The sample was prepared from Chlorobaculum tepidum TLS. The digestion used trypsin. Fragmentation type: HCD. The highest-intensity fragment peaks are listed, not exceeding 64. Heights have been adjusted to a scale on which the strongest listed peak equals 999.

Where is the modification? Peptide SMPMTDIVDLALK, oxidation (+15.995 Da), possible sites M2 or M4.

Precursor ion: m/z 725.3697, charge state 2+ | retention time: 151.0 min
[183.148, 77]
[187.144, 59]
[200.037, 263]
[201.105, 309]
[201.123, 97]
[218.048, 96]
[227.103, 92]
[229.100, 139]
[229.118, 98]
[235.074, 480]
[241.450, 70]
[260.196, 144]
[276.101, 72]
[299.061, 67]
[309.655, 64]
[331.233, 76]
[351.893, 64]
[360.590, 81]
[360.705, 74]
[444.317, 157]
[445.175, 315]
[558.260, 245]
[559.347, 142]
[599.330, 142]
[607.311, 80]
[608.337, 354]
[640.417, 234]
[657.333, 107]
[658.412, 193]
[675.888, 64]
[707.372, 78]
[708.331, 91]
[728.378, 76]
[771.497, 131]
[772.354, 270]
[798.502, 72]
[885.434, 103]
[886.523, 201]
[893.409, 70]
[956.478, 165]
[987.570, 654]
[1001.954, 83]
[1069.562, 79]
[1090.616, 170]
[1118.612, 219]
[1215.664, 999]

Answer: M2 (SM[Oxidation]PMTDIVDLALK). On the basis of b2 at 235.074, y11^2 at 608.337 and y11 at 1215.664, the site that fits is M2, not M4.

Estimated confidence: 0.99
Fragment assignments:
* 201.105 = PM-CO internal
* 201.123 = DI-CO internal
* 229.100 = PM internal
* 229.118 = DI internal
* 235.074 = b2
* 260.196 = y2
* 331.233 = y3
* 444.317 = y4
* 445.175 = PMTD internal
* 558.260 = PMTDI internal
* 559.347 = y5
* 599.330 = y11-H2O^2
* 608.337 = y11^2
* 658.412 = y6
* 771.497 = y7
* 886.523 = y8
* 987.570 = y9
* 1118.612 = y10
* 1215.664 = y11